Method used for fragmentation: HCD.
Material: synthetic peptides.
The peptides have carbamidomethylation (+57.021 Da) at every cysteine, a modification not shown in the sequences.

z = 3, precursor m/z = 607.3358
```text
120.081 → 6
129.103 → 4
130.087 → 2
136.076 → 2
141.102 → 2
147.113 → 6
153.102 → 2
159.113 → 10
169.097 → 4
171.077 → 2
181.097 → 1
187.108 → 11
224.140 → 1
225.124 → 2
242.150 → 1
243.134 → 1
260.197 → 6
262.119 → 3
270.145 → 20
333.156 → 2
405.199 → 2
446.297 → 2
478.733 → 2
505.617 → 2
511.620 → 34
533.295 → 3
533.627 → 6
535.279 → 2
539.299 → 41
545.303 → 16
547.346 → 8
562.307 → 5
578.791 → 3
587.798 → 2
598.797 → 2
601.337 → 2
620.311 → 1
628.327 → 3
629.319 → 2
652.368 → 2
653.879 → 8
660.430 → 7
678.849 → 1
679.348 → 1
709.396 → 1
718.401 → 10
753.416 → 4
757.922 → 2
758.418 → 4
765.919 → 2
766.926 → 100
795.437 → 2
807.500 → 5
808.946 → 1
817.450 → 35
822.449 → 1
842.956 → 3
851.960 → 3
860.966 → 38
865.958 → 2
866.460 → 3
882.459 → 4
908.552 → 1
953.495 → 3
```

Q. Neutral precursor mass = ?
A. Using (m/z − 1.00728) × 3, the mass is 1818.986 Da.

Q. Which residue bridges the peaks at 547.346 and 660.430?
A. Observed 113.084, residue mass 113.084, matched to leucine or isoleucine (L/I).

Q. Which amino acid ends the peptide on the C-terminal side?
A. K (lysine).

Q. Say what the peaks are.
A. 120.081 -> imm F, 129.103 -> y1-18, 130.087 -> y1-17, 147.113 -> y1, 159.113 -> a2, 169.097 -> b2-18, 187.108 -> b2, 260.197 -> y2, 270.145 -> b3-18, 446.297 -> y4, 511.620 -> y13^3, 545.303 -> y14^3, 547.346 -> y5, 601.337 -> parent-18^3, 628.327 -> b11-18^2, 653.879 -> y11^2, 660.430 -> y6, 678.849 -> b12-18^2, 679.348 -> b12-17^2, 709.396 -> y12-18^2, 718.401 -> y12^2, 757.922 -> y13-18^2, 758.418 -> y13-17^2, 766.926 -> y13^2, 807.500 -> y7, 817.450 -> y14^2, 851.960 -> y15-18^2, 860.966 -> y15^2, 908.552 -> y8

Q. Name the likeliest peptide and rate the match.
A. VSTPENRQTFITSVIK (99%)